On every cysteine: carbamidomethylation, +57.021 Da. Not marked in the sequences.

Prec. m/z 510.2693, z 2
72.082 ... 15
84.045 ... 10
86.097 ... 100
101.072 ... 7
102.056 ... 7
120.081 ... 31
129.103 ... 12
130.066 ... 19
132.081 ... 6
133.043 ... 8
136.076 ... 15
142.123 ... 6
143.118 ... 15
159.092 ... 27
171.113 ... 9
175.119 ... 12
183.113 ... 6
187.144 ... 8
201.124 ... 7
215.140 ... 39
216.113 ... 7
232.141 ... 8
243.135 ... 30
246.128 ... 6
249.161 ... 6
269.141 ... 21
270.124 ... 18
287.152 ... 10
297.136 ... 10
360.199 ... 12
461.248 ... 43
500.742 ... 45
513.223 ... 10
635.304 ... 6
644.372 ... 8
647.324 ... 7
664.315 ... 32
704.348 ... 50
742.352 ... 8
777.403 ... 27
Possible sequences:
- LEIGFNGNR | very likely, 90%
Mods: none; Chemical formula: C44H70N14O14; Error: +4.4 ppm; Intensity explained: 40%; Bonds covered: 3 of 8; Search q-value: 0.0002; Organism: Mus musculus; Stretches of unproven order: L1-E2, G4-N8
Fragment assignments:
ion	m/z
E-H2O immonium	84.045
L/I immonium	86.097
E immonium	102.056
F immonium	120.081
y1	175.119
a2	215.140
b2	243.135
y6	664.315
y7	777.403
Looks chimeric with: QWGWTQGR, 2+, precursor 509.75. Ions: y2 232.141, y3 360.199, y4 461.248, y5 647.324, y6 704.348

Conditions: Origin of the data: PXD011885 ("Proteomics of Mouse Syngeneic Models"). Sample: Mus musculus. Experimental condition: strain: A20; tumor type: B cell lymphoma; extract: membrane-enriched fraction. The digest was prepared with trypsin. Run on Q Exactive, fragmented with HCD.